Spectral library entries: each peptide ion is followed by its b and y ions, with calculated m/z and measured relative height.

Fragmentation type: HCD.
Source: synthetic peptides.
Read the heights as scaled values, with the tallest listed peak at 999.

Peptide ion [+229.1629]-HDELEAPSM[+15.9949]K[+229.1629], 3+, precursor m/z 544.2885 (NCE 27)
262.159	10	y2²⁺
305.675	30	y3²⁺
306.153	80	b3²⁺
354.202	999	y4²⁺
362.695	140	b4²⁺
367.229	20	b1
376.276	80	y1
389.720	210	y5²⁺
427.216	390	b5²⁺
454.241	30	y6²⁺
462.735	280	b6²⁺
482.256	40	b2
511.261	10	b7²⁺
523.311	90	y2
610.343	120	y3
611.299	110	b3
707.396	280	y4
724.383	60	b4
778.433	30	y5
853.425	160	b5
907.476	10	y6
924.462	290	b6

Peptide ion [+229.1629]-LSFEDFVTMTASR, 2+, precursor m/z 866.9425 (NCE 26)
175.119	220	y1
262.151	40	y2
333.188	40	y3
343.254	729	b1
430.286	250	b2
434.236	60	y4
565.276	50	y5
577.355	130	b3
666.324	100	y6
706.397	180	b4
765.392	60	y7
821.424	999	b5
912.461	809	y8
968.493	120	b6
1027.488	200	y9
1067.561	240	b7
1156.530	100	y10
1168.609	110	b8
1299.649	90	b9
1303.599	130	y11
1390.631	420	y12
1400.697	50	b10
1558.766	70	b12

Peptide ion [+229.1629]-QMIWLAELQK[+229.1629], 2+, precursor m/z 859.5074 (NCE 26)
358.229	519	b1
376.276	470	y1
489.269	470	b2
504.334	310	y2
602.353	999	b3
617.418	410	y3
746.461	340	y4
788.433	509	b4
817.498	679	y5
901.517	529	b5
930.582	470	y6
972.554	290	b6
1101.596	360	b7
1116.661	829	y7
1214.681	240	b8
1229.745	270	y8
1342.739	180	b9
1360.786	380	y9

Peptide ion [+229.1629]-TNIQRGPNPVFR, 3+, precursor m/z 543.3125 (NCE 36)
175.119	529	y1
259.658	40	y4²⁺
322.187	70	y2
331.218	60	b1
365.206	40	y6²⁺
393.716	10	y7²⁺
421.256	50	y3
421.756	230	b5²⁺
445.261	370	b2
450.267	80	b6²⁺
471.767	30	y8²⁺
498.793	10	b7²⁺
518.309	380	y4
535.796	40	y9²⁺
555.815	999	b8²⁺
558.345	280	b3
592.338	50	y10²⁺
604.341	180	b9²⁺
632.352	90	y5
649.360	120	y11²⁺
653.875	420	b10²⁺
686.403	150	b4
727.409	290	b11²⁺
729.404	230	y6
786.426	490	y7
1110.622	20	b8
1297.712	20	y11

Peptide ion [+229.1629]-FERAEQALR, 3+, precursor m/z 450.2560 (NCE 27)
175.119	999	y1
244.153	30	y4²⁺
288.203	100	y2
331.695	380	b3²⁺
344.193	40	y6²⁺
359.240	260	y3
367.213	90	b4²⁺
377.239	100	b1
422.243	430	y7²⁺
431.735	599	b5²⁺
486.765	90	y8²⁺
487.299	589	y4
495.764	340	b6²⁺
506.281	270	b2
531.282	949	b7²⁺
587.825	939	b8²⁺
616.341	100	y5
687.378	170	y6

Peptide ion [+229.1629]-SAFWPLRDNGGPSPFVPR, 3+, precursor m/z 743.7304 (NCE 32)
175.119	310	y1
272.172	280	y2
308.184	50	y5²⁺
317.202	140	b1
371.240	70	y3
388.239	130	b2
400.227	50	y7²⁺
535.308	330	b3
544.316	70	b7²⁺
601.830	210	b8²⁺
615.361	170	y5
702.393	60	y6
715.873	130	b11²⁺
721.387	999	b4
754.902	170	y14²⁺
807.915	260	b13²⁺
847.942	110	y15²⁺
856.468	100	y8
913.489	210	y9
921.476	100	y16²⁺
929.976	450	b15²⁺
956.995	170	y17²⁺
979.510	290	b16²⁺
1027.532	270	y10
1028.036	100	b17²⁺
1202.652	60	b8